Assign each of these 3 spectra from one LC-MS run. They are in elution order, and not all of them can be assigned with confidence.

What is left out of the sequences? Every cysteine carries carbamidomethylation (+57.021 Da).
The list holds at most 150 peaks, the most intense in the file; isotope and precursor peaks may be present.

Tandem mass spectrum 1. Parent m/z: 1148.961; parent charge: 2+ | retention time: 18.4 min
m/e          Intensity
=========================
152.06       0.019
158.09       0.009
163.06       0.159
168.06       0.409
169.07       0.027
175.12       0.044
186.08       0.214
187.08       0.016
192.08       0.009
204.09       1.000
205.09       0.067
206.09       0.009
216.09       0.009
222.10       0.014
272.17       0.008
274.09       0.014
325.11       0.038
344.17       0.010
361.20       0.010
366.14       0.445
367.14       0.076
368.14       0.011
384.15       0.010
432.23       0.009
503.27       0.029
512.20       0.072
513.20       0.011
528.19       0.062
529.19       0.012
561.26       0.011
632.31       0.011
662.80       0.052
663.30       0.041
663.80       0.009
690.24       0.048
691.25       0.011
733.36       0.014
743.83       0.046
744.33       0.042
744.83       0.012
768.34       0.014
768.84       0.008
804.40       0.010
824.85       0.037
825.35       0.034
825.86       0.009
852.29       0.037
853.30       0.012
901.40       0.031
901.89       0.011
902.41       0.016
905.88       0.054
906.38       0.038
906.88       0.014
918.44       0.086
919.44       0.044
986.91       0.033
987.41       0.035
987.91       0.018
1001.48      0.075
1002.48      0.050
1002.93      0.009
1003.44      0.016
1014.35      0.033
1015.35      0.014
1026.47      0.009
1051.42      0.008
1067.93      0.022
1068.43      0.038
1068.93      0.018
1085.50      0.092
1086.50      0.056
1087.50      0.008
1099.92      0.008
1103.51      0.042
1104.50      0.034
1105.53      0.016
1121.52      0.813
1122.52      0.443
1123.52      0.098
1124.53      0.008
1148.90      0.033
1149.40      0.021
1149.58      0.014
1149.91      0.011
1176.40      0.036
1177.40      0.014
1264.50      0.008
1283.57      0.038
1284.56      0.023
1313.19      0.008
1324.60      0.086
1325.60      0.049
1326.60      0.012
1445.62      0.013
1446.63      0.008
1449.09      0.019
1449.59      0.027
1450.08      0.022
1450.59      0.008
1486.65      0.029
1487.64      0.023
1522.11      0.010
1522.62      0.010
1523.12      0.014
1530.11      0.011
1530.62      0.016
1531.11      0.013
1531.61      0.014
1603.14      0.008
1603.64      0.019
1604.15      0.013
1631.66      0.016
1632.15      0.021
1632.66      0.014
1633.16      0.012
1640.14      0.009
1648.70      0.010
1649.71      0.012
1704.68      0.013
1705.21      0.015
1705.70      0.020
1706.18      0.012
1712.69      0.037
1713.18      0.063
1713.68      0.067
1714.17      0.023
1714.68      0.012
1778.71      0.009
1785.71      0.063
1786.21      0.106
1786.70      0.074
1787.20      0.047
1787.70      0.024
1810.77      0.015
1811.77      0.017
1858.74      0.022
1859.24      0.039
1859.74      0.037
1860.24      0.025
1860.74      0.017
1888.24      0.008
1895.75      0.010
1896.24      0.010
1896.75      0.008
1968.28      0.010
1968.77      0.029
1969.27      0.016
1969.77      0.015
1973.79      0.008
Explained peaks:
  175.12 y1 +R
  503.27 y4 +AAW
  632.31 y5 +E
  733.36 y6 +T
  168.06 HexNAc-2H2O
  186.08 HexNAc-H2O
  204.09 HexNAc
  366.14 HexHexNAc
  528.19 Hex2HexNAc
  561.26 Y1 2+
  662.80 Y2 2+
  743.83 Y3 2+
  824.85 Y4 2+
  905.88 Y5 2+
  918.44 Y0
  1121.52 Y1
  1324.60 Y2
  1486.65 Y3
  1810.77 Y5
  169.07 HexNAc-2H2O isotope
  187.08 HexNAc-H2O isotope
  205.09 HexNAc isotope
  367.14 HexHexNAc isotope
  368.14 HexHexNAc 2nd isotope
  529.19 Hex2HexNAc isotope
  663.30 Y2 2+ isotope
  663.80 Y2 2+ 2nd isotope
  744.33 Y3 2+ isotope
  744.83 Y3 2+ 2nd isotope
  825.35 Y4 2+ isotope
  825.86 Y4 2+ 2nd isotope
  906.38 Y5 2+ isotope
  906.88 Y5 2+ 2nd isotope
  919.44 Y0 isotope
  1122.52 Y1 isotope
  1123.52 Y1 2nd isotope
  1124.53 Y1 3rd isotope
  1325.60 Y2 isotope
  1326.60 Y2 2nd isotope
  1487.64 Y3 isotope
  1811.77 Y5 isotope
Putative IDs:
  NATEAAWR, glycosylated (about 1378 Da of glycan, composition uncertain), 90%

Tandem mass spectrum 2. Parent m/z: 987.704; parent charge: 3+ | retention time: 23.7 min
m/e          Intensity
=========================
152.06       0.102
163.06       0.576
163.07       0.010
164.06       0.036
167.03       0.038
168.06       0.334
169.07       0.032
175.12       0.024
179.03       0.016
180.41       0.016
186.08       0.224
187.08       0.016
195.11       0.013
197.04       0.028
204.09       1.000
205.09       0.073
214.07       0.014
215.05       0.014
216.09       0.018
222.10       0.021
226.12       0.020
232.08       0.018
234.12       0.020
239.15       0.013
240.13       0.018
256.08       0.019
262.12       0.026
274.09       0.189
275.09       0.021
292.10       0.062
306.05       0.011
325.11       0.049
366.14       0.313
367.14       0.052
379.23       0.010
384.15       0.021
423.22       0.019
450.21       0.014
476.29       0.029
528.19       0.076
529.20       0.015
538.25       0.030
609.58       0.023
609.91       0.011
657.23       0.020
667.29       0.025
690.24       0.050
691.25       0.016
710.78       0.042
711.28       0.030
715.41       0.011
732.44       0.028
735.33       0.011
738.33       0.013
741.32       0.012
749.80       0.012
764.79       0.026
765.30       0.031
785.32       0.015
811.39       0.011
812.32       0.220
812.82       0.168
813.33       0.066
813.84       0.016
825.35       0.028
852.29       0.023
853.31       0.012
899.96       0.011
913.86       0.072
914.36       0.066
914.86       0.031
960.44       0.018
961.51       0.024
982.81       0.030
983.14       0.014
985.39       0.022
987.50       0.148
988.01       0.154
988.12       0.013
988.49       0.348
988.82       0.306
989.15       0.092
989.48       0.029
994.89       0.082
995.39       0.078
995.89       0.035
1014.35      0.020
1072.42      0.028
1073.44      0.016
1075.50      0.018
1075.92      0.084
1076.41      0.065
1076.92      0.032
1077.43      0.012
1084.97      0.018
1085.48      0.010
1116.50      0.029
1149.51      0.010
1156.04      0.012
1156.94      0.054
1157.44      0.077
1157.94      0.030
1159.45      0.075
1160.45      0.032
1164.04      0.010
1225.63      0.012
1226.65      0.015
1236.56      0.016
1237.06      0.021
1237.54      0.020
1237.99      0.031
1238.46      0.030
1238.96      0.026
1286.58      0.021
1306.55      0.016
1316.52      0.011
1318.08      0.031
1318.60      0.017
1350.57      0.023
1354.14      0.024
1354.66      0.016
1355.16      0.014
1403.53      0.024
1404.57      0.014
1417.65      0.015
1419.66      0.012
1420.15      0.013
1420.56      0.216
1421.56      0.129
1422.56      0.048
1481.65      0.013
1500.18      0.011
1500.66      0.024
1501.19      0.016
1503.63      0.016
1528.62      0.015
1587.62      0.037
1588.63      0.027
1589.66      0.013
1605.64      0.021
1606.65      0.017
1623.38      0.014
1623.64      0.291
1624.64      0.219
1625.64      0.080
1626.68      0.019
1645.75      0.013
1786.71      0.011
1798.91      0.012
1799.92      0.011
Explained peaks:
  423.22 y3 +FEK
  538.25 y4 +D
  667.29 y5 +E
  738.33 y6 +A
  825.35 y7 +S
  985.39 y8 +C
  1072.42 y9 +S
  1159.45 y10 +S
  262.12 b2 +NF
  234.12 a2
  168.06 HexNAc-2H2O
  186.08 HexNAc-H2O
  204.09 HexNAc
  366.14 HexHexNAc
  528.19 Hex2HexNAc
  609.58 Y2 3+
  710.78 Y0 2+
  812.32 Y1 2+
  913.86 Y2 2+
  994.89 Y3 2+
  1075.92 Y4 2+
  1156.94 Y5 2+
  1420.56 Y0
  1623.64 Y1
  169.07 HexNAc-2H2O isotope
  187.08 HexNAc-H2O isotope
  205.09 HexNAc isotope
  367.14 HexHexNAc isotope
  529.20 Hex2HexNAc isotope
  609.91 Y2 3+ isotope
  711.28 Y0 2+ isotope
  812.82 Y1 2+ isotope
  813.33 Y1 2+ 2nd isotope
  914.36 Y2 2+ isotope
  914.86 Y2 2+ 2nd isotope
  995.39 Y3 2+ isotope
  995.89 Y3 2+ 2nd isotope
  1076.41 Y4 2+ isotope
  1076.92 Y4 2+ 2nd isotope
  1157.44 Y5 2+ isotope
  1157.94 Y5 2+ 2nd isotope
  1160.45 y10 isotope
  1421.56 Y0 isotope
  1422.56 Y0 2nd isotope
  1624.64 Y1 isotope
  1625.64 Y1 2nd isotope
Putative IDs:
  NFSSCSAEDFEK plus an N-glycan near 1541 Da; its composition is open, 90%

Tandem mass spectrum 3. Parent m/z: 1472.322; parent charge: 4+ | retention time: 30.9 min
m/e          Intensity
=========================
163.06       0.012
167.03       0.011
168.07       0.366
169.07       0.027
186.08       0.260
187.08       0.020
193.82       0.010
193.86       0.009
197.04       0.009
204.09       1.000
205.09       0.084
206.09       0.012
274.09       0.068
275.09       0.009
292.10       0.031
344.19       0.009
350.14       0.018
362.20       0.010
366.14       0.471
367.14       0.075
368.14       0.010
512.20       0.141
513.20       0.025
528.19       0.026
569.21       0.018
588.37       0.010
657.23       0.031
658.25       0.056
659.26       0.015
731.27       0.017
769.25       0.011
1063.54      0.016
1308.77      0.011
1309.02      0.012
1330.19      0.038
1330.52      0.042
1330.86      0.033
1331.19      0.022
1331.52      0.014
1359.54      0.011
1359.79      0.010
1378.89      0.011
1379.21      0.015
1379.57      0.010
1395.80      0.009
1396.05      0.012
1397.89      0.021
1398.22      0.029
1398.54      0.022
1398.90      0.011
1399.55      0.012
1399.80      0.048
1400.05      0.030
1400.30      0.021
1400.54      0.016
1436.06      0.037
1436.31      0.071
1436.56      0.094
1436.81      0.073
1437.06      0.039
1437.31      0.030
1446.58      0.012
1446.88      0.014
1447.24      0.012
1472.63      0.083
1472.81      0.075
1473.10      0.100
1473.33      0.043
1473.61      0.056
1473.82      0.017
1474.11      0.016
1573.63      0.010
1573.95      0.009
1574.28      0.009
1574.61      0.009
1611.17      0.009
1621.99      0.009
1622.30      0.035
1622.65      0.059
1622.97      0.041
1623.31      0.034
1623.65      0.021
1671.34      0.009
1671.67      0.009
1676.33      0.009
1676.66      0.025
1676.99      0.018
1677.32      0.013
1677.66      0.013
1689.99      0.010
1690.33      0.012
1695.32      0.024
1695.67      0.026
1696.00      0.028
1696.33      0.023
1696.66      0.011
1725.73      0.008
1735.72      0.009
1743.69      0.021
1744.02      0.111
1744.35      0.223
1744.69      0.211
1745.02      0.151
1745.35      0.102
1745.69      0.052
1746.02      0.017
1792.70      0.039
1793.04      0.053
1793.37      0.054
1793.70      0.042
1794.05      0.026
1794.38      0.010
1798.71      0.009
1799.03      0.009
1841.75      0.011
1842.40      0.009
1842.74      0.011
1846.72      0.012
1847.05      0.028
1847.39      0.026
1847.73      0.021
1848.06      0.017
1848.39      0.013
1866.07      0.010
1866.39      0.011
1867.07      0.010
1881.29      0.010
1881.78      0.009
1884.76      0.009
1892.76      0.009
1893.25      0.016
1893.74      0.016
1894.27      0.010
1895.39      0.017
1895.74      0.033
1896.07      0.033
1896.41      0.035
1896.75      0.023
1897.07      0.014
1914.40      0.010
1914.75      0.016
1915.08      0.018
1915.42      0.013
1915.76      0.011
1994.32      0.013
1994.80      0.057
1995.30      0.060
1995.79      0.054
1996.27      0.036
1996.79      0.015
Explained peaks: none
Putative IDs: unidentified

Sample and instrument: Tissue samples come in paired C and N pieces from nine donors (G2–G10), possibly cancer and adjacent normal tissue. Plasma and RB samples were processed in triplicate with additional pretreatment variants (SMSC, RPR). Proteins digested either in solution (ISD) or by protein aggregation capture (PAC); optional plasma pretreatments coded SMSC and RPR; LC-MS/MS proteomics. The digesting enzyme was trypsin. Fragmentation | HCD.